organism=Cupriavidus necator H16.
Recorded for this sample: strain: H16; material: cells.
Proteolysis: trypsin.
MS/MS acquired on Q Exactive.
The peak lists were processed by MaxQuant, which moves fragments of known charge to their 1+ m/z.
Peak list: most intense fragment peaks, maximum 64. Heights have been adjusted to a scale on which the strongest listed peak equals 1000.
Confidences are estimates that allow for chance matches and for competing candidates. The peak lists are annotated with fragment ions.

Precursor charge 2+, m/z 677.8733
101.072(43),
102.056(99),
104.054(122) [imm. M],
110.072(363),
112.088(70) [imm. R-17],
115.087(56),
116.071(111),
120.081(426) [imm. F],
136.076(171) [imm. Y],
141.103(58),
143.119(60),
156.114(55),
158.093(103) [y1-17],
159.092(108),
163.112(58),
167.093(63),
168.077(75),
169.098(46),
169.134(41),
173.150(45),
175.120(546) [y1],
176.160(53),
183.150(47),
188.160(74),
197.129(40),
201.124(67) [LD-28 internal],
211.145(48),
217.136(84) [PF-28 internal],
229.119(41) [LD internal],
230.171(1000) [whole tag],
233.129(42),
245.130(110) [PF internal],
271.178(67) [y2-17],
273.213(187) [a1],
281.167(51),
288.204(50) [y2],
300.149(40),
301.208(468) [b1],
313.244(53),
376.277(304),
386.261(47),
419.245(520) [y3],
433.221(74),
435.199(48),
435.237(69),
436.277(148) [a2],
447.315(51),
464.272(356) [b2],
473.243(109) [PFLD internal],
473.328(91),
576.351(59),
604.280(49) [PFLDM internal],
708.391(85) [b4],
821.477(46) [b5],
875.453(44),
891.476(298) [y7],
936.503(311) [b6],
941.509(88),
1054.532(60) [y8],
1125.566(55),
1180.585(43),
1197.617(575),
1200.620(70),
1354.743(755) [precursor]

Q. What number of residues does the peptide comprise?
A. 9 amino acid residues.

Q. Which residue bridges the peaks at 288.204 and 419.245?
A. A residue mass of 131.040, that of methionine (M), matches the observed gap of 131.041.

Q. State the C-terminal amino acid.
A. Arginine, R.

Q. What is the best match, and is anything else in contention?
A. [TMT6plex]-AYPFLDMLR
Confidence in the match: secure
Next best: none found

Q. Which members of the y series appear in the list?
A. y1, y2, y3, y7 and y8.